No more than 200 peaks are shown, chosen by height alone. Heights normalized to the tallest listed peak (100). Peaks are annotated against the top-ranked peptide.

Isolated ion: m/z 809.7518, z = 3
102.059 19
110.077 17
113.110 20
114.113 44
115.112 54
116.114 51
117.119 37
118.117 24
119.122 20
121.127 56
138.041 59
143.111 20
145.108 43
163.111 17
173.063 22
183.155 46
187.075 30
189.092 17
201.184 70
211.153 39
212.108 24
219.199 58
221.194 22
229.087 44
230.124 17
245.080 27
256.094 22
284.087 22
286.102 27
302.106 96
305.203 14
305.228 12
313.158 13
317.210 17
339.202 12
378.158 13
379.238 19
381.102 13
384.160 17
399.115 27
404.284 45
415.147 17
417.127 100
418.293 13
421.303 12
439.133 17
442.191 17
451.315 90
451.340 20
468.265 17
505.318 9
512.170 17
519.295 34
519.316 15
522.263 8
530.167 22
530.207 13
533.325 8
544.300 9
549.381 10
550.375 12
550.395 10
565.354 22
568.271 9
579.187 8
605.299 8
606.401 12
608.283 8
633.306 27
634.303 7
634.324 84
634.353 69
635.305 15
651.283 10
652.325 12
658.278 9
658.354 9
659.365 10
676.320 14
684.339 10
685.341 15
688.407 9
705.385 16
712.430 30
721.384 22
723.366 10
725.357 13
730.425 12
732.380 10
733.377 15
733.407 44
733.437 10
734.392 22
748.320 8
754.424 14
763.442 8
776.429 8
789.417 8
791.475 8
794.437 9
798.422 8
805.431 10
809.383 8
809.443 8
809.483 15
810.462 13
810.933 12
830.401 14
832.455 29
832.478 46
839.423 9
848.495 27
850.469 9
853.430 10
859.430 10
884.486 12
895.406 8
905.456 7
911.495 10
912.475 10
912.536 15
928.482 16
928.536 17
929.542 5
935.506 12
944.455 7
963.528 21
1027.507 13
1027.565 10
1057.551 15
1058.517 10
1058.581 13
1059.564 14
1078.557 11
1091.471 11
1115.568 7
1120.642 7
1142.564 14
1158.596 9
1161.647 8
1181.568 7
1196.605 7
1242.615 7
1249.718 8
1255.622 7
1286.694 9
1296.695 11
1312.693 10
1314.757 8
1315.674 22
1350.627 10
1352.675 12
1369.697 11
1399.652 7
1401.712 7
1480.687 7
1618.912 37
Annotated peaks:
ion	m/z
y1 +K[iTRAQ8plex]	451.315
y2 +N	565.354
y3 +F	712.430
y6 +ESE	1057.551
y7 +T	1158.596
y9 +PN	1369.697
y9 2+	685.341
b1 +[iTRAQ8plex]-V	404.284
b2 +D	519.316
b3 +D	634.324
b4 +V	733.407
b5 +V	832.478
b7 +PE	1058.581
y5-NH3	911.495
y8-NH3	1255.622
y12-NH3 2+	839.423
b10-H2O	1352.675
tag reporter	113.110
tag reporter	114.113
tag reporter	115.112
tag reporter	116.114
tag reporter	117.119
tag reporter	118.117
tag reporter	119.122
Best match: [iTRAQ8plex]-VDDVVPEPNTESEFNK[iTRAQ8plex]
Certainty: 99%
Formula: C92[13C]14H167N25[15N]2O37 | Calculated mass: 2426.2427 Da | Share of listed intensity explained: 24% | Bonds covered: 11 of 15 | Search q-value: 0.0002

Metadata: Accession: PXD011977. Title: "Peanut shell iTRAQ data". This one is from Arachis hypogaea. Conditions of this sample: run type: fraction series; material: shell; extract: high-pH reversed-phase peptide fraction; itraq channels: mixed treatment conditions. Digest: trypsin. The peptides were measured on TripleTOF 5600.